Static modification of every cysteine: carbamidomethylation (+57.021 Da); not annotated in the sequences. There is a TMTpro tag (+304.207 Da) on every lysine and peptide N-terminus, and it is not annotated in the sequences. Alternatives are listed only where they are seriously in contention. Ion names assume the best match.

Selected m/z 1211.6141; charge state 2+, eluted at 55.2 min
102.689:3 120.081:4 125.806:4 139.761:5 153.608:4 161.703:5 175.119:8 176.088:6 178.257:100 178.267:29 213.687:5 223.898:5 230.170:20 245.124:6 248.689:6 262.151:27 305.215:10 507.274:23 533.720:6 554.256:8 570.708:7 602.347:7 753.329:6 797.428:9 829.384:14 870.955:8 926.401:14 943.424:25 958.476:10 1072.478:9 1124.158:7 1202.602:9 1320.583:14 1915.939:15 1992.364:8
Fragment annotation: 175.119 -> y1 +R, 262.151 -> y2 +S, 554.256 -> y4 +YE, 829.384 -> y6 +FQ, 943.424 -> y7 +N, 1072.478 -> y8 +E, 1320.583 -> y10 +TF, 1915.939 -> y12 +KY, 958.476 -> y12^2, 507.274 -> b2 +SD, 797.428 -> b8^2, 870.955 -> b9^2 +F, 245.124 -> y2-17, 926.401 -> y7-17, 1202.602 -> p-18^2, 120.081 -> imm. F, 305.215 -> tag ion
ID: SDKYTFENFQYESR
Match confidence: very high
Modified residues: only the fixed ones
Elemental formula: C97[13C]14H162N22[15N]4O34
Precursor mass error: +1.6 ppm
Share of listed intensity explained: 48%
Cleavages seen: 9 of 13
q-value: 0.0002
Source protein: Myozenin-2 (Myoz2, Q9JJW5)
Residues: 65-78
Observed mass: 2421.214 Da
Stretches of unproven order: S1-D2, K3-Y4, T5-F6, Y11-E12

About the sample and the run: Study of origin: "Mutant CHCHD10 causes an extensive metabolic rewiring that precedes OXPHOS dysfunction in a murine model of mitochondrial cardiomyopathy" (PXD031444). The specimen is from Mus musculus. Recorded for this sample: material: heart. Digestion was done with trypsin. The spectra come from Orbitrap Fusion Lumos, and fragmentation was by HCD.